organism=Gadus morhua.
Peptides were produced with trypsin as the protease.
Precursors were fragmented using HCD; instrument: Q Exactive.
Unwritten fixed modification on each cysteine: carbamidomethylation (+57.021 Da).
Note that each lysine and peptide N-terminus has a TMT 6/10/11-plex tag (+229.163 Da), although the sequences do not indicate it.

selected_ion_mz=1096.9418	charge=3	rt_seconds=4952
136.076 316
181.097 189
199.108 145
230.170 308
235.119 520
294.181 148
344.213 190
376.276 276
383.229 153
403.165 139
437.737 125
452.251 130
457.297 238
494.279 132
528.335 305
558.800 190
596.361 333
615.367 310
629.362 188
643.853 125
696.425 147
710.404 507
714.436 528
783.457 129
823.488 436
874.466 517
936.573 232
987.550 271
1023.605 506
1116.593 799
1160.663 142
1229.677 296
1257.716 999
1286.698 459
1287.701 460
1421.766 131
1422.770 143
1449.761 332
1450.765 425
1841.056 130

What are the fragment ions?
immonium Y = 136.076, internal PT-H2O = 181.097, internal PT = 199.108, intact tag = 230.170, internal PH = 235.119, b1 = 344.213, y1 = 376.276, internal PTLA = 383.229, internal CLE = 403.165, b2 = 457.297, b3 = 528.335, y3 = 596.361, b4 = 615.367, y9++ = 629.362, b5-H2O = 696.425, y4 = 710.404, b5 = 714.436, y5 = 823.488, b6 = 874.466, y6 = 936.573, b7 = 987.550, y7 = 1023.605, b8 = 1116.593, y8 = 1160.663, b9 = 1229.677, y9 = 1257.716, b10 = 1286.698, b10 isotope = 1287.701, a11 = 1421.766, a11 isotope = 1422.770, b11 = 1449.761, b11 isotope = 1450.765

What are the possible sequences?
NIASVCLEIGYPTLASIPHSIINGYK
Conf.: near certain
Not ruled out: n/a

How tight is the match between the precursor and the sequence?
The error is +1.3 ppm, given a calculated m/z of 1096.9404.

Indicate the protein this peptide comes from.
60S acidic ribosomal protein P0 (rplp0, A0A8C5A6Z5), residues 221 to 246.

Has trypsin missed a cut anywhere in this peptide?
The peptide contains none.